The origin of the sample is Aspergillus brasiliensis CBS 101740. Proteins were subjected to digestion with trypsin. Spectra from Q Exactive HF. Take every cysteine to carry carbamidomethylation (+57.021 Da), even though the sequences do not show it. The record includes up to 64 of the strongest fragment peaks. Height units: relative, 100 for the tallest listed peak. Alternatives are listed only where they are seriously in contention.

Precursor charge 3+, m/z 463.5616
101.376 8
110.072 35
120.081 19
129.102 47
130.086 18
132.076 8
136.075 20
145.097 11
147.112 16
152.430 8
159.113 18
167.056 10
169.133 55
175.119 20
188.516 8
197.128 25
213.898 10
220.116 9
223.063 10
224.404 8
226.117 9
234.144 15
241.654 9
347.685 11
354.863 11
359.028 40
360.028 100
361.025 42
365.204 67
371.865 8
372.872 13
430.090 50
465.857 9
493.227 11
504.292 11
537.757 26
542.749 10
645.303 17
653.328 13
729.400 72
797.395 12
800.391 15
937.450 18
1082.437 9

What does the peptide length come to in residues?
12 amino acid residues.

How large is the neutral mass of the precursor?
1387.663 Da. Working: subtract the proton mass 1.00728 from the m/z, then multiply by 3.

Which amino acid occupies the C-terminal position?
Lysine, K.

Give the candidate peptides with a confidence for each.
VSQHHFAYNASK [confident, 99%]

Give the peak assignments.
147.11 is y1, 234.14 is y2, 653.33 is y6, 800.39 is y7, 937.45 is y8, 537.76 is y9²⁺, 645.30 is y11²⁺, 542.75 is b9²⁺, 129.10 is y1-H2O, 130.09 is y1-NH3, 159.11 is a2, 493.23 is int HHFA, 110.07 is imm. H, 120.08 is imm. F, 136.08 is imm. Y

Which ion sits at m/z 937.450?
At m/z 937.450 the ion is y8, which denotes the last 8 residues (HFAYNASK), charge 1+.

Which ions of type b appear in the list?
b9.

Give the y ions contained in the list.
y1, y2, y6, y7, y8, y9 and y11.